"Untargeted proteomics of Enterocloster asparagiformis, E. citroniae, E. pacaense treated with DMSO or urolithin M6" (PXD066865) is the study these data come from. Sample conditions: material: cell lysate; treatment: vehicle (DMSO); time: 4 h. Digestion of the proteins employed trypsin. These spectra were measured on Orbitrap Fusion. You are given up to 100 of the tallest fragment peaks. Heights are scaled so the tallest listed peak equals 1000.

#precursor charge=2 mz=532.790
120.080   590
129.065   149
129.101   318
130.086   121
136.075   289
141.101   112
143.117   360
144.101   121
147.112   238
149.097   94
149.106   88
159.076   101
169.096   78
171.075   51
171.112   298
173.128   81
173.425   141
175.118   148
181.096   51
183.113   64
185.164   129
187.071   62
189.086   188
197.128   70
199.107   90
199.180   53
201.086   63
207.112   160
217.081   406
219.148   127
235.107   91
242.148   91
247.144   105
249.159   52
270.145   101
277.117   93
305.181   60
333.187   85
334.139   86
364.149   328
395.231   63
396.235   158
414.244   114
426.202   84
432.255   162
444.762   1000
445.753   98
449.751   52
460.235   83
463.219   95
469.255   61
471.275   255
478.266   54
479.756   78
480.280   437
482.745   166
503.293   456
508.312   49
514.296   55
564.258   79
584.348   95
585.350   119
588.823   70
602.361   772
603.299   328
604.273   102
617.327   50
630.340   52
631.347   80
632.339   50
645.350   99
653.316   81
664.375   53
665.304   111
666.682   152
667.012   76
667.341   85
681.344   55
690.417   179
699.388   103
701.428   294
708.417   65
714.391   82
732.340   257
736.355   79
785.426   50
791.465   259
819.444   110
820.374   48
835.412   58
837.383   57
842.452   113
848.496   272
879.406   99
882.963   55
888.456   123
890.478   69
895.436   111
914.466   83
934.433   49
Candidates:
1. SEFVVAVTGR (confident, 99%)
PTMs: none; Elemental formula: C47H77N13O15; Monoisotopic mass: 1063.5662 Da; Matched intensity: 27%; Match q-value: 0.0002; Species: Enterocloster hominis; Residues whose order the peaks leave open: S1-E2, T8-G9
Assignments:
* 175.118 = y1
* 333.187 = y3
* 432.255 = y4
* 503.293 = y5
* 602.361 = y6
* 701.428 = y7
* 848.496 = y8
* 217.081 = b2
* 364.149 = b3
* 463.219 = b4
* 414.244 = y4-H2O
* 584.348 = y6-H2O
* 189.086 = a2
* 120.080 = immonium F